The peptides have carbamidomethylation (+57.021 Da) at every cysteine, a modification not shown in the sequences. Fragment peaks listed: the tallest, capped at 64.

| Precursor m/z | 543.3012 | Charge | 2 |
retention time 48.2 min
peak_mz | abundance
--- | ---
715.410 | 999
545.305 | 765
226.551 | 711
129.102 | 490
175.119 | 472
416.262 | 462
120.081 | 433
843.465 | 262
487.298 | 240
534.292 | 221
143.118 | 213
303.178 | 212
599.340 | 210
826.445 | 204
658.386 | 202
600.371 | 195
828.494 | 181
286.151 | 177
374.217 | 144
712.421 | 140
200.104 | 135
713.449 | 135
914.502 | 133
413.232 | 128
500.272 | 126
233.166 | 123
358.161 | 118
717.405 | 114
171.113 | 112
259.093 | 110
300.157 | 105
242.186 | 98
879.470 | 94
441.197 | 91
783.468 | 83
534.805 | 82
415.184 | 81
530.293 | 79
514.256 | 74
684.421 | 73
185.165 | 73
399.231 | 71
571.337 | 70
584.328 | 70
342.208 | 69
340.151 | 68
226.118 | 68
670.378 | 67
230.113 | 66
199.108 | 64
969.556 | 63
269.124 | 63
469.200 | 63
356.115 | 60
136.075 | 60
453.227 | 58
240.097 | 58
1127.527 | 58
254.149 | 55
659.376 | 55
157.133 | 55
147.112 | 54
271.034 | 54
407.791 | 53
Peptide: GLDEAIALQR
Confidence in the match: 99%
Modifications: none; Formula: C46H80N14O16; Theoretical neutral mass: 1084.5877 Da; Explained intensity: 23%; Cleavages seen: 6 of 9; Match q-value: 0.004; Protein match: CHAT domain-containing protein (FOMPIDRAFT_83684, S8FYU5); Measured neutral mass: 1084.588 Da; Order taken from the database: G1-L2, D3-E4, A5-I6
Fragment matches:
ion	m/z
a2+	143.118
b2+	171.113
y1+	175.119
y2-NH3+	286.151
y2+	303.178
int LDE-H2O	340.151
int LDE	358.161
y3-NH3+	399.231
b4+	415.184
y3+	416.262
y4+	487.298
precursor-H2O++	534.292
Probable co-eluting peptide: LKEEVIAQGIELQR (3+, m/z 542.65): b2+ 242.186, b4+ 500.272, y4+ 545.305, b5+ 599.340, y5+ 658.386, b6+ 712.421, y6+ 715.410, y7+ 843.465, y8+ 914.502

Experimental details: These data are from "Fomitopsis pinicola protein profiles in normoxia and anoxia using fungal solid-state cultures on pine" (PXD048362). The biological material was derived from Fomitopsis pinicola. Digestion: trypsin. The instrument in this experiment was Orbitrap Exploris 480.